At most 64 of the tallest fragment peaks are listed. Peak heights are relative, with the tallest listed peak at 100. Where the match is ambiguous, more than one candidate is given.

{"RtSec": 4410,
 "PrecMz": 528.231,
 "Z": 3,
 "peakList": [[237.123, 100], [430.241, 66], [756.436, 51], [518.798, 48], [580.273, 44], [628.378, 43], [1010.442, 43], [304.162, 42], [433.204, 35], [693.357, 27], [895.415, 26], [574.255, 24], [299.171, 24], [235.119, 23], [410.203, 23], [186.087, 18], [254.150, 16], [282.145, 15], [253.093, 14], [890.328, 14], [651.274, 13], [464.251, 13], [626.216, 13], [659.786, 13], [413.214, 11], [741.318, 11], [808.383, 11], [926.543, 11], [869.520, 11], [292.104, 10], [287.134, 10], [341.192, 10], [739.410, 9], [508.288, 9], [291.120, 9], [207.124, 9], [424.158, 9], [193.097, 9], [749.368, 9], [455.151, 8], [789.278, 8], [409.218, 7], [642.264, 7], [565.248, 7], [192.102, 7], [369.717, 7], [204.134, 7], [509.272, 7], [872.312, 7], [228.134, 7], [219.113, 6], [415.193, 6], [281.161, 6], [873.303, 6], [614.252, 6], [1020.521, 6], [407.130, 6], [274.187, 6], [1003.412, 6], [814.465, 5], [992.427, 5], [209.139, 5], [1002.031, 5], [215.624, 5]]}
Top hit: TYGNHDSDLFEER
Assignment confidence: secure
Modified residues: none
Intensity explained: 46%
Bond coverage: 10 of 12
Source protein: Uncharacterized protein (CT0880, Q8KE13)
Order not fixed by the main ion series: G3-N4, E12-R13
Marked peaks: 237.123 (a2+); 253.093 (internal HD); 287.134 (y2-NH3+); 304.162 (y2+); 415.193 (y3-H2O+); 424.158 (internal GNHD); 433.204 (y3+); 455.151 (internal HDSD); 565.248 (y9-H2O++); 574.255 (y9++); 580.273 (y4+); 651.274 (y11-NH3++); 659.786 (y11++); 693.357 (y5+); 741.318 (y12++); 808.383 (y6+); 872.312 (b8-H2O+); 873.303 (b8-NH3+); 890.328 (b8+); 895.415 (y7+); 992.427 (y8-H2O+); 1003.412 (b9+); 1010.442 (y8+)
Further peaks fit a co-eluting peptide: QGIQVVPSAR/2 at m/z 527.80, with 186.087 (b2+); 299.171 (b3+); 430.241 (y4+); 628.378 (y6+); 756.436 (y7+); 869.520 (y8+); 926.543 (y9+)

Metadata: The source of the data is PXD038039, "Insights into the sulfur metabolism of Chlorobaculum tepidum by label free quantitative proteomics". This one is from Chlorobaculum tepidum TLS. Sample conditions: material: whole cell lysate; time: 20 hours post incubation. Peptides were generated by digestion with trypsin. The fragmentation method was HCD.